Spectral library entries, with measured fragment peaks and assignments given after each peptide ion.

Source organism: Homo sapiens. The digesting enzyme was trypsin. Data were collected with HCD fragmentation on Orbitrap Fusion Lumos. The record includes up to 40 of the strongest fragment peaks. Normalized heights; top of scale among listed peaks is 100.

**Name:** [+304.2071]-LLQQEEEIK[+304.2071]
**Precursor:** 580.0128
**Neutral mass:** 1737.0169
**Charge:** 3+
# Mass, I, ion
451.320, 100, y1
371.215, 71, 
531.383, 69, b2
659.441, 59, b3
418.299, 54, b1
564.404, 44, y2
178.406, 30, 
693.447, 23, y3
513.311, 20, 
241.082, 20, internal EE-18
787.499, 19, b4
822.489, 18, y4
257.159, 17, 
376.252, 15, 
821.378, 15, 
692.336, 14, 
1049.489, 13, 
916.542, 13, b5
330.224, 12, 
259.092, 11, internal EE
258.108, 11, internal QE
110.071, 10, 
1174.627, 10, b7
934.463, 10, 
240.098, 9, internal QE-18
352.114, 9, 
305.214, 8, cleaved tag
413.759, 8, 
1045.585, 8, b6
885.376, 8, 
621.299, 8, 
178.413, 8, 
756.334, 7, 
548.409, 7, 
175.119, 7, 
458.775, 7, 
394.254, 6, 
492.278, 6, 
369.140, 6, 
243.161, 6, 
Conf.: very high

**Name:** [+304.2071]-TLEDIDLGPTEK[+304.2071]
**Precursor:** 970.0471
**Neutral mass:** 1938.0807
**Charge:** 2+
# Mass, I, ion
178.410, 100, 
991.526, 80, b6
835.484, 64, y5
763.415, 51, b4
948.568, 49, y6
778.463, 39, y4
1778.952, 35, 
1104.611, 33, b7
451.320, 29, y1
1063.595, 28, y7
1161.632, 27, b8
1783.969, 27, 
1777.956, 26, 
406.262, 23, b1
990.508, 22, 
1782.964, 22, 
891.437, 20, 
876.500, 20, b5
1176.678, 20, y8
1781.959, 18, 
178.403, 16, 
230.170, 15, 
648.389, 14, b3
961.043, 13, prec-18^2
580.362, 12, y2
305.214, 12, cleaved tag
519.347, 12, b2
1291.705, 9, y9
1162.553, 8, 
233.180, 8, 
1776.959, 8, 
1420.749, 7, y10
1488.773, 7, b11
1760.938, 7, 
1533.834, 6, y11
1709.924, 6, 
388.287, 6, 
1076.615, 5, a7
1766.950, 5, 
404.282, 5, 
Conf.: very high

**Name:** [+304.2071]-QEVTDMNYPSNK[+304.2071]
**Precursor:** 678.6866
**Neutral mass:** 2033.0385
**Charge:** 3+
# Mass, I, ion
149.541, 100, 
149.547, 81, 
749.447, 74, y4
877.458, 59, b5
178.407, 53, 
149.536, 49, 
1122.541, 40, b7
149.557, 40, 
149.526, 39, 
136.075, 33, imm. Y
652.395, 32, y3
149.552, 32, 
562.315, 31, b2
149.562, 31, 
149.531, 31, 
661.384, 28, b3
375.227, 27, y4^2
149.521, 21, 
149.516, 21, 
149.567, 21, 
565.363, 20, y2
149.572, 20, 
451.320, 19, y1
1008.499, 18, b6
149.582, 14, 
149.511, 12, 
149.501, 12, 
762.432, 12, b4
149.491, 12, 
149.592, 11, 
149.506, 11, 
149.597, 9, 
388.288, 9, 
149.577, 9, 
149.587, 9, 
149.607, 9, 
433.273, 9, b1
643.306, 8, 
331.195, 8, 
653.357, 8, 
Conf.: very high